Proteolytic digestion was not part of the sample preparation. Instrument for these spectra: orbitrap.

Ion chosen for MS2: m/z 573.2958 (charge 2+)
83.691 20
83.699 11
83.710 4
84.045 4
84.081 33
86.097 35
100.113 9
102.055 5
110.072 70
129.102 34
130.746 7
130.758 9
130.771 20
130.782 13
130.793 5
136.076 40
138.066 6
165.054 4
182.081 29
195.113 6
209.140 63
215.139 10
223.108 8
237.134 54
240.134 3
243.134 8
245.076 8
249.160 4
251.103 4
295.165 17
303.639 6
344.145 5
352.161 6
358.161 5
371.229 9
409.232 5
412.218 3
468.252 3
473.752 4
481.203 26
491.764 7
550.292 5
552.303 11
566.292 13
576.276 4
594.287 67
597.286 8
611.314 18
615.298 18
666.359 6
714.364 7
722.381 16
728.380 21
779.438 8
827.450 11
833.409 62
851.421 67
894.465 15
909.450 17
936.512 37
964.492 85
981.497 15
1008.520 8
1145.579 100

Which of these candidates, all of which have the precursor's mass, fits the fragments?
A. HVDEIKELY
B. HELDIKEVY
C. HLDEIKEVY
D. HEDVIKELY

Choice A (HVDEIKELY).

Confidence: very high
Identified fragments: 84.045 is immonium E-H2O | 84.081 is immonium K-NH3 | 86.097 is immonium L/I | 102.055 is immonium E | 110.072 is immonium H | 136.076 is immonium Y | 182.081 is y1 | 209.140 is a2 | 215.139 is internal EI-CO | 237.134 is b2 | 243.134 is internal EI | 245.076 is internal DE | 295.165 is y2 | 344.145 is internal VDE | 352.161 is b3 | 358.161 is internal DEI | 371.229 is internal EIK | 473.752 is b8-H2O 2+ | 481.203 is b4 | 552.303 is y4 | 566.292 is a5 | 576.276 is b5-H2O | 594.287 is b5 | 722.381 is b6 | 833.409 is b7-H2O | 851.421 is b7 | 909.450 is y7 | 1008.520 is y8 | 1145.579 is precursor